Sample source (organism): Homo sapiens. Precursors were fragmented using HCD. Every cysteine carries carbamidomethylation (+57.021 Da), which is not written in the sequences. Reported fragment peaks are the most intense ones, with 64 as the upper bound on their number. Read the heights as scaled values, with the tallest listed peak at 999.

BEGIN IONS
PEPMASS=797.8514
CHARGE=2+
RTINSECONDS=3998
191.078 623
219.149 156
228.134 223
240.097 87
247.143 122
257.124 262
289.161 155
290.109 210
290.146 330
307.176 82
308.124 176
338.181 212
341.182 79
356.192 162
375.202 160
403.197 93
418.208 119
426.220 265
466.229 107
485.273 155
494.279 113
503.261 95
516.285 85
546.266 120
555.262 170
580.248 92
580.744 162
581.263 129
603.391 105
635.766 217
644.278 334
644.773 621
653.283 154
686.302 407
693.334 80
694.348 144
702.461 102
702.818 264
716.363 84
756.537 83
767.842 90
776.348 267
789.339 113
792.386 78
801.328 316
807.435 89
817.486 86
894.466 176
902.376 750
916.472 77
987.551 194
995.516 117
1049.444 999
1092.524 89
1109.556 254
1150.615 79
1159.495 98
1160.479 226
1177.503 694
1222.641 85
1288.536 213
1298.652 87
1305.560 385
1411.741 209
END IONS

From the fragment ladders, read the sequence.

Converting the precursor at m/z 797.8514 (2+) to neutral mass gives 1593.688 Da.

Starting from water plus a proton (19.018), the y series reads from the C-terminus:
y2 289.161: +270.143 = a gap that may be N + R (this step gives no order)
y3 426.220: +137.059 = H
y4 555.262: +129.042 = E
y5 686.302: +131.040 = M
y6 801.328: +115.026 = D
y7 902.376: +101.048 = T
y8 1049.444: +147.068 = F
y9 1177.503: +128.059 = Q
y10 1305.560: +128.057 = Q
Spacing between the final y ion and MH+: 289.14 = a gap (residues unknown)

From the N-terminus, the b series, with one proton (1.007) as its origin:
b 290.146: +289.139 = a gap (residues unknown)
b 418.208: +128.062 = Q
b 546.266: +128.058 = Q
b 693.334: +147.068 = F

These singly charged ions give only part of the sequence: <289.139>QQFTDMEH<270.143>.

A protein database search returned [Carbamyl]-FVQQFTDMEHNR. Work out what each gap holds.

289.139: [Carbamyl]-FV, 289.143 by calculation
270.143: NR, 270.144 by calculation
Peptide mass: 1593.699 Da (calculated).

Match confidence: secure
Peak labels:
228.134,internal-VQ
257.124,internal-QQ
289.161,y2
290.146,b2
356.192,internal-VQQ
418.208,b3
426.220,y3
503.261,internal-VQQF
546.266,b4
555.262,y4
580.248,y9-H2O(2+)
580.744,y9-NH3(2+)
644.278,y10-H2O(2+)
644.773,b10-H2O(2+)
653.283,y10(2+)
686.302,y5
693.334,b5
702.818,y11(2+)
789.339,parent-NH3(2+)
801.328,y6
902.376,y7
1049.444,y8
1159.495,y9-H2O
1160.479,y9-NH3
1177.503,y9
1288.536,b10-H2O
1305.560,y10